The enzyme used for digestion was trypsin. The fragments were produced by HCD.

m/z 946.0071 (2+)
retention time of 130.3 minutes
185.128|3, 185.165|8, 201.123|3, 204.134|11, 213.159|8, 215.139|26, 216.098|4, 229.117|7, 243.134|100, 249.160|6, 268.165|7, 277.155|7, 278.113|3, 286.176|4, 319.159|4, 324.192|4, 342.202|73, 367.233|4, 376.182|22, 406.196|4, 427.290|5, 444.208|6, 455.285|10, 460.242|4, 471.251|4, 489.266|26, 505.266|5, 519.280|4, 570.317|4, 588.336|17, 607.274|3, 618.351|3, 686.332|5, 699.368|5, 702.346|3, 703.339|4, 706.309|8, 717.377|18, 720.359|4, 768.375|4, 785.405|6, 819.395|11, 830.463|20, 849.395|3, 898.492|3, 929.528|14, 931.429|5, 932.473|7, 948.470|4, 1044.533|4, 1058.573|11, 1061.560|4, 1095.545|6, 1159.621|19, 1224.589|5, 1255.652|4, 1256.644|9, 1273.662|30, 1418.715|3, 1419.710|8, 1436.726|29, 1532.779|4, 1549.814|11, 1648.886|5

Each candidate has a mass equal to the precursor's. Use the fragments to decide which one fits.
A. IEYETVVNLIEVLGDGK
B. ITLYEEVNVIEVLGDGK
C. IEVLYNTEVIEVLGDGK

Answer C: IEVLYNTEVIEVLGDGK. Matches among the b and y ions: 12 for A, 10 for B and 19 for C.

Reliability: 99%
Fragment ions: 204.134: y2+, 319.159: y3+, 376.182: y4+, 489.266: y5+, 588.336: y6+, 717.377: y7+, 830.463: y8+, 929.528: y9+, 1058.573: y10+, 1159.621: y11+, 1273.662: y12+, 1436.726: y13+, 1549.814: y14+, 1648.886: y15+, 243.134: b2+, 342.202: b3+, 455.285: b4+, 618.351: b5+, 1061.560: b9+, 471.251: y5-H2O+, 699.368: y7-H2O+, 1255.652: y12-H2O+, 1256.644: y12-NH3+, 1418.715: y13-H2O+, 1419.710: y13-NH3+, 1532.779: y14-NH3+, 324.192: b3-H2O+, 1044.533: b9-NH3+, 215.139: a2+, 427.290: a4+, 185.165: int(VL-CO), 201.123: int(EV-CO), 213.159: int(VL), 216.098: int(NT), 229.117: int(EV), 249.160: int(LY-CO), 277.155: int(LY), 278.113: int(YN), 444.208: int(NTEV), 505.266: int(EVLY)